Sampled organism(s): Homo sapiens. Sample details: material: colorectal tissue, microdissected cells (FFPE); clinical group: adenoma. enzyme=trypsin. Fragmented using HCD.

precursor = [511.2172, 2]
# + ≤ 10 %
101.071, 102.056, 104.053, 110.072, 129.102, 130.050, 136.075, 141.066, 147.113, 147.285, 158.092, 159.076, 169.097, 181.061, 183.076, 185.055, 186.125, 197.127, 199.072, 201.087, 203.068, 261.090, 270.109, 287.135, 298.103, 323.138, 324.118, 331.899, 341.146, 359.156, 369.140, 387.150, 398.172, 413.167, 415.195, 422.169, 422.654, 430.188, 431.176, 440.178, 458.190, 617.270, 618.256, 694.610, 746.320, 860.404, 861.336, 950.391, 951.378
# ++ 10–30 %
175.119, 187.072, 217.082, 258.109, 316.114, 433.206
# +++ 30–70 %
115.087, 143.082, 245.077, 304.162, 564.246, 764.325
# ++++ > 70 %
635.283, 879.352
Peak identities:
* 175.119 = y1 +R
* 304.162 = y2 +E
* 433.206 = y3 +E
* 564.246 = y4 +M
* 635.283 = y5 +A
* 764.325 = y6 +E
* 879.352 = y7 +D
* 440.178 = y7++
* 950.391 = y8 +A
* 143.082 = b2 +AA
* 258.109 = b3 +D
* 387.150 = b4 +E
* 458.190 = b5 +A
* 158.092 = y1-NH3
* 287.135 = y2-NH3
* 415.195 = y3-H2O
* 617.270 = y5-H2O
* 618.256 = y5-NH3
* 746.320 = y6-H2O
* 861.336 = y7-H2O
* 431.176 = y7-H2O++
* 369.140 = b4-H2O
* 115.087 = a2
* 359.156 = a4
* 159.076 = int. AD-CO
* 183.076 = int. EA-H2O
* 187.072 = int. AD
* 201.087 = int. EA
* 217.082 = int. DE-CO
* 245.077 = int. DE
* 261.090 = int. ME
* 298.103 = int. ADE-H2O
* 316.114 = int. ADE
* 102.056 = imm(E)
* 104.053 = imm(M)
Best candidate: AADEAMEER [0.99]
PTMs: none; Formula: C39H64N12O18S; Intensity explained: 93%; Protein match: tRNA (guanine(26)-N(2))-dimethyltransferase (TRMT1, Q9NXH9); Protein positions: 571-579; Species: Homo sapiens; Measured neutral mass: 1020.420 Da